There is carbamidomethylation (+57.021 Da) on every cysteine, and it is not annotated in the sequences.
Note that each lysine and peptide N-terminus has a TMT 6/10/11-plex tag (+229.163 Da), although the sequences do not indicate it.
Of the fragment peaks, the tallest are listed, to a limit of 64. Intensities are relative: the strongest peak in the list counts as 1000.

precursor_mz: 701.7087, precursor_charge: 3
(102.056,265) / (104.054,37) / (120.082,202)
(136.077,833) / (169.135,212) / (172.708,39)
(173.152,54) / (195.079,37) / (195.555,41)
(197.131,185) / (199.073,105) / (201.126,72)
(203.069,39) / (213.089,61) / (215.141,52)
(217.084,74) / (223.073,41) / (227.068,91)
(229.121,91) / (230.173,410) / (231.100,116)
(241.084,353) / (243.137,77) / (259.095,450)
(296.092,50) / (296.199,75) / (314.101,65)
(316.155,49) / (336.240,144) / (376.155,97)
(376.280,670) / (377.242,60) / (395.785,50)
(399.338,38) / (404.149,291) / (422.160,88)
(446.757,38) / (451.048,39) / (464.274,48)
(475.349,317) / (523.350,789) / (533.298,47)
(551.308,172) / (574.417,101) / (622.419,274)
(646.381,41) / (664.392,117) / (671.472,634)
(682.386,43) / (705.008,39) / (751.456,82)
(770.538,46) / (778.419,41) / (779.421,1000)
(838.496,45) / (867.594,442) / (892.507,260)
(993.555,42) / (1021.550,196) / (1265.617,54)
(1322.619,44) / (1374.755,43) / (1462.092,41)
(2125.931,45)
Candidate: FSSLDLEEDSEVFK
Conf.: very strong
Mods: only the fixed ones
Molecular formula: C89[13C]8H149N17[15N]2O32
Calculated monoisotopic mass: 2102.0825 Da
Precursor error: +10.3 ppm
Share of listed intensity explained: 45%
Bonds covered: 12 of 13
Source protein: PDZ and LIM domain protein 2 (Pdlim2, Q8R1G6)
Location: 208-221
Observed mass: 2102.104 Da
Order not fixed by the main ion series: E8-D9
Explained peaks: {"102.056": "imm E", "120.082": "imm F", "230.173": "tag ion", "316.155": "SLD internal", "376.280": "y1", "377.242": "b1", "464.274": "b2", "523.350": "y2", "533.298": "b3-H2O", "551.308": "b3", "622.419": "y3", "646.381": "b4-H2O", "664.392": "b4", "751.456": "y4", "779.421": "b5", "838.496": "y5", "892.507": "b6", "993.555": "a7", "1021.550": "b7", "1265.617": "b9"}

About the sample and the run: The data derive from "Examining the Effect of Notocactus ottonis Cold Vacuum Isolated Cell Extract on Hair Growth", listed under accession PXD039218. Experimental condition: organism: Mus musculus; material: skin; treatment: vehicle (propylene glycol, ethanol, water); time: 1 week; fraction: 4. Digestion was done with trypsin. Instrument: Q Exactive; fragmentation: HCD.